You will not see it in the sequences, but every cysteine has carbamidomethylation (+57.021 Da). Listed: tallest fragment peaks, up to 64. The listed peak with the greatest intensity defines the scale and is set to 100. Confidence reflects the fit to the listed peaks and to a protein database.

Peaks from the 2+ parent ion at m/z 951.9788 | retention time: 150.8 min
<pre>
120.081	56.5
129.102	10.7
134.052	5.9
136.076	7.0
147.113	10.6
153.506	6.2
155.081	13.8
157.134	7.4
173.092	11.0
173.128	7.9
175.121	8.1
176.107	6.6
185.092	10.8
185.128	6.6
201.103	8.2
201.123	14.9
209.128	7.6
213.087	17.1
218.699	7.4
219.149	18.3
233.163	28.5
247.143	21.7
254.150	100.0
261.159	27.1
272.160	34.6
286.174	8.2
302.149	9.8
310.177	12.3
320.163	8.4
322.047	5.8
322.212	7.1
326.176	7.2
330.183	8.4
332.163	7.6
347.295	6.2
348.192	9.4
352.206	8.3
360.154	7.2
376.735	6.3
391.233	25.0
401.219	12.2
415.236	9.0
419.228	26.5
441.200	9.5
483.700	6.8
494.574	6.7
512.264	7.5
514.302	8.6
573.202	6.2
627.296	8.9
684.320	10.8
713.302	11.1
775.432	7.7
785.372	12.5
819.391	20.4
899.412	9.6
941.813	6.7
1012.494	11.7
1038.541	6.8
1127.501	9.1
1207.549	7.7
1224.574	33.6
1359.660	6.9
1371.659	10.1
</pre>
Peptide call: ATVFIFPDLNTGN(deam)TTYK (very strong, 98%)
PTMs: deamidation on N13; Molecular formula: C88H131N19O28; Precursor mass error: +1.0 ppm; Explained intensity: 74%; Backbone bonds with an ion: 14 of 16; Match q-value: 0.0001; Order taken from the database: A1-T2
Labelled peaks: 147.11 = y1 | 310.18 = y2 | 512.26 = y4 | 627.30 = y5 | 684.32 = y6 | 785.37 = y7 | 899.41 = y8 | 1012.49 = y9 | 1127.50 = y10 | 1224.57 = y11 | 1371.66 = y12 | 173.09 = b2 | 272.16 = b3 | 419.23 = b4 | 129.10 = y1-H2O | 441.20 = y8-H2O^2 | 1207.55 = y11-NH3 | 155.08 = b2-H2O | 254.15 = b3-H2O | 401.22 = b4-H2O | 514.30 = b5-H2O | 391.23 = a4 | 173.13 = internal TV-CO | 185.09 = internal PD-CO | 201.12 = internal TV | 213.09 = internal PD | 219.15 = internal VF-CO | 233.16 = internal FI-CO | 247.14 = internal VF | 261.16 = internal FI | 330.18 = internal TVF-H2O | 348.19 = internal TVF | 360.15 = internal FPD | 120.08 = imm. F | 136.08 = imm. Y

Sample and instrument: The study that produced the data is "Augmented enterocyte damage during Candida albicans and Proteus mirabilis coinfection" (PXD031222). The study's record names Candida albicans and Proteus mirabilis HI4320. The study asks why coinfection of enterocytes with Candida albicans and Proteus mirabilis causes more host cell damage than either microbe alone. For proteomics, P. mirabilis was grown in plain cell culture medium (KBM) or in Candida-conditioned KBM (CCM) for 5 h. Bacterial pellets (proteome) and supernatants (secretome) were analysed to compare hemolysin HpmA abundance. Sample conditions: strain: HI4320; medium: KBM cell culture medium; treatment: none (unconditioned medium); time: 5 h. Protease: trypsin. MS used: Q Exactive HF.